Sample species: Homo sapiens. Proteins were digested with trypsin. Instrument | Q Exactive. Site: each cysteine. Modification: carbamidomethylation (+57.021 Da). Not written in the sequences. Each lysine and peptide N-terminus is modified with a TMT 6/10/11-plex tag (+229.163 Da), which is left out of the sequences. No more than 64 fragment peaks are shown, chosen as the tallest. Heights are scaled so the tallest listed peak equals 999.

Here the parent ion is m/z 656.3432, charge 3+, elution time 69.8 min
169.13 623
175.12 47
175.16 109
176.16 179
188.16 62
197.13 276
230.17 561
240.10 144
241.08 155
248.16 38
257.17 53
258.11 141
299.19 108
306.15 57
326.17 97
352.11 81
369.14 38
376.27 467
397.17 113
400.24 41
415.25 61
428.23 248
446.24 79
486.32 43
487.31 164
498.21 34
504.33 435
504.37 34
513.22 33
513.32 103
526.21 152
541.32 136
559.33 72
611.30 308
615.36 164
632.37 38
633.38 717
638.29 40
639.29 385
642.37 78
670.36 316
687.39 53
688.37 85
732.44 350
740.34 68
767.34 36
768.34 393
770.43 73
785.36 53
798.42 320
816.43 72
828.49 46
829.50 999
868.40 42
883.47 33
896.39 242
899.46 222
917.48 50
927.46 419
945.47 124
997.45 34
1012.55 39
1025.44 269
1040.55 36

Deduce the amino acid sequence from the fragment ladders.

Precursor record: m/z 656.3432 | charge 3+ | neutral mass 1966.008 Da.

y ladder (C-terminus first), start = water + proton (19.018):
y1 376.27: +357.25 = K(+229.16)
y2 504.33: +128.06 = Q
y3 633.38: +129.05 = E
y4 732.44: +99.06 = V
y5 829.50: +97.06 = P
Remainder from the last y ion to MH+: 1137.52 = a gap, left open

b series (read from the N-terminus; start 1.007, a proton):
b1 397.17: +396.16 = S(+79.97) with the terminal +229.16
b2 526.21: +129.04 = E
b3 639.29: +113.08 = L/I
b4 768.34: +129.05 = E
b5 896.39: +128.05 = Q
b6 1025.44: +129.05 = E

Between the cleavages of b 1025.44 and y 829.50, by the precursor mass: 113.08 = L/I

Peptide matched to the spectrum: S(+79.97)EIEQEIPVEQK, computed mass 1966.007 Da. The steps do not tell L from I, so the letters chosen there are not shown by the ladders.

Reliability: firm, 99%
Peaks accounted for: 169.13 = int PV-CO, 197.13 = int PV, 230.17 = whole tag, 240.10 = int EQ-H2O, 258.11 = int EQ, 326.17 = int PVE, 376.27 = y1, 397.17 = b1, 415.25 = y5 2+, 428.23 = b2-H3PO4, 486.32 = y2-H2O, 487.31 = y2-NH3, 498.21 = a2, 504.33 = y2, 526.21 = b2, 541.32 = b3-H3PO4, 611.30 = a3, 615.36 = y3-H2O, 633.38 = y3, 639.29 = b3, 670.36 = b4-H3PO4, 732.44 = y4, 740.34 = a4, 768.34 = b4, 798.42 = b5-H3PO4, 829.50 = y5, 868.40 = a5, 896.39 = b5, 927.46 = b6-H3PO4, 997.45 = a6, 1025.44 = b6, 1040.55 = b7-H3PO4